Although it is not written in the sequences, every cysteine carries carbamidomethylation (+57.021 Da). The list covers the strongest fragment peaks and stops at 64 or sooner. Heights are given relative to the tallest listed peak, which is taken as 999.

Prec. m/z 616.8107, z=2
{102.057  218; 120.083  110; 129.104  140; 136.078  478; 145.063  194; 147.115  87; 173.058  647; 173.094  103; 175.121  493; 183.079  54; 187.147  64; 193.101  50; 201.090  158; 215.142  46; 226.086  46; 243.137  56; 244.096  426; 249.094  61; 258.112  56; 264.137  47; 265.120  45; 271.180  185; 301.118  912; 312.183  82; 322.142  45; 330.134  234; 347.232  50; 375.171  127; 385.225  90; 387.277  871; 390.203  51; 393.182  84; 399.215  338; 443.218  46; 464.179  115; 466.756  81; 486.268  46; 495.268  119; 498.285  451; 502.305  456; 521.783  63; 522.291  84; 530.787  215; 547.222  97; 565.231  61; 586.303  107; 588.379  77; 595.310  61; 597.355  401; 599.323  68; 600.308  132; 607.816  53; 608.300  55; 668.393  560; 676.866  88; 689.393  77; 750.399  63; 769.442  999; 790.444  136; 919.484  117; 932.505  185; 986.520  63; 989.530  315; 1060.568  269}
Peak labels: y7 at 769.442 | b3 at 301.118 | b1 at 173.058 | y6 at 668.393 | y1 at 175.121 | imm Y at 136.078 | y4 at 498.285 | b2 at 244.096 | y5 at 597.355 | y3 at 399.215 | y9 at 989.530 | y10 at 1060.568 | imm E at 102.057 | y10^2 at 530.787 | a1 at 145.063 | y8 at 932.505 | y9^2 at 495.268 | b4 at 464.179 | internal TA at 173.094 | b5-H2O at 547.222 | y7^2 at 385.225 | internal AGYT at 393.182 | y2 at 312.183 | y8^2 at 466.756 | y10-H2O^2 at 521.783 | b5 at 565.231 | precursor-NH3^2 at 608.300 | b2-H2O at 226.086 | y9-H2O^2 at 486.268 | internal GYT at 322.142 | internal YT at 265.120
Putative peptide: [Carbamyl]-EAGYTAVVSHR (highly likely)
Mods: carbamylation on the N-terminus
Molecular formula: C52H81N17O18
Calculated mass: 1231.5945 Da
Mass error: +10.0 ppm
Matched intensity: 67%
Protein match: Enolase (eno, A0AAW9JYH5)
Position in protein: 361-371
Neutral mass: 1231.607 Da
Order not fixed by the main ion series: none

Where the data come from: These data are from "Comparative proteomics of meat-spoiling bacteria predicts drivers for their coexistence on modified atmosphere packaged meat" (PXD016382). Conditions of this sample: material: bacterial cells; medium: meat simulation medium; time: exponential growth phase. enzyme=trypsin. The mass spectrometer used was Q Exactive HF-X, with HCD as the fragmentation method.